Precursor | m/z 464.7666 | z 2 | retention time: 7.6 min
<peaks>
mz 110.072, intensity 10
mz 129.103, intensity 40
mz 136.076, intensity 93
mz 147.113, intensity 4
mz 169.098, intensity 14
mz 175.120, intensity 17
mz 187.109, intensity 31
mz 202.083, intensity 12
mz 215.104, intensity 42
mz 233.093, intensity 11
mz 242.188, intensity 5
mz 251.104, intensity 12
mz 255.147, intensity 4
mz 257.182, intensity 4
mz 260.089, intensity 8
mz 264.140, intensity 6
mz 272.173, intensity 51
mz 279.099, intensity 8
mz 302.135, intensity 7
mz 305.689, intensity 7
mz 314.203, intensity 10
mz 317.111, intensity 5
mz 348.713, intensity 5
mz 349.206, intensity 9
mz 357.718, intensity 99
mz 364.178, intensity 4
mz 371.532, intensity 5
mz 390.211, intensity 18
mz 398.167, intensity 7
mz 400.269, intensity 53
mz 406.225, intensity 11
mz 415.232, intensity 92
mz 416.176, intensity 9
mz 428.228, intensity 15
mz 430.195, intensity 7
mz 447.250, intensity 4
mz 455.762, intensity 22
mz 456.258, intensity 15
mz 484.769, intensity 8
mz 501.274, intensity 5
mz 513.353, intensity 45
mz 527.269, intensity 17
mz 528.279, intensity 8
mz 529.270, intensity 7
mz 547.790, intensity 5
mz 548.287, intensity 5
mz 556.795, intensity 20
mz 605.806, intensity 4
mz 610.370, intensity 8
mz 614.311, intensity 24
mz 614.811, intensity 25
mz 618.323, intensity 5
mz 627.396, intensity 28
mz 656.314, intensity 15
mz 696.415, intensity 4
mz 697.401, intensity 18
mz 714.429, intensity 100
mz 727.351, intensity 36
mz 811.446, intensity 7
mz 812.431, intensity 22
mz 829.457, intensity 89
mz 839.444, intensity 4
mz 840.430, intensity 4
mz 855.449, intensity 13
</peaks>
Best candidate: VDSNLKPR 99%
PTMs: none | Formula: C39H69N13O13 | Calculated monoisotopic mass: 927.5138 Da | Precursor mass error: +5.2 ppm | Explained intensity: 65% | Cleavages seen: 7 of 7 | Protein: NH(3)-dependent NAD(+) synthetase (nadE, Q6LXK1) | Position in protein: 113-120 | Taxon: Methanococcus maripaludis
Ions assigned: 175.120 [y1]; 272.173 [y2]; 400.269 [y3]; 513.353 [y4]; 257.182 [y4 2+]; 627.396 [y5]; 314.203 [y5 2+]; 714.429 [y6]; 357.718 [y6 2+]; 829.457 [y7]; 415.232 [y7 2+]; 215.104 [b2]; 302.135 [b3]; 416.176 [b4]; 529.270 [b5]; 255.147 [y2-NH3]; 610.370 [y5-NH3]; 305.689 [y5-NH3 2+]; 696.415 [y6-H2O]; 697.401 [y6-NH3]; 348.713 [y6-H2O 2+]; 349.206 [y6-NH3 2+]; 811.446 [y7-H2O]; 812.431 [y7-NH3]; 406.225 [y7-H2O 2+]; 398.167 [b4-H2O]; 187.109 [a2]; 455.762 [precursor-H2O 2+]; 456.258 [precursor-NH3 2+]; 202.083 [SN internal]; 242.188 [LK internal]; 317.111 [DSN internal]; 430.195 [DSNL internal]
Probably co-isolated: YDGSLKAEHGTGR, charge 3, m/z 464.23; its peaks: 279.099 [b2]; 390.211 [y4]; 527.269 [y5]; 656.314 [y6]; 727.351 [y7]; 855.449 [y8]

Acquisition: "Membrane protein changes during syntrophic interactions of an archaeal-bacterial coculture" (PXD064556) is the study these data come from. The study's record names Nitratidesulfovibrio vulgaris str. Hildenborough and Methanococcus maripaludis S2. Sample details: material: whole cells; medium: CCMA medium, anaerobic, 37 °C; time: stationary phase. Proteolysis was carried out with trypsin. Fragment spectra were generated by HCD and measured on Orbitrap Exploris 480.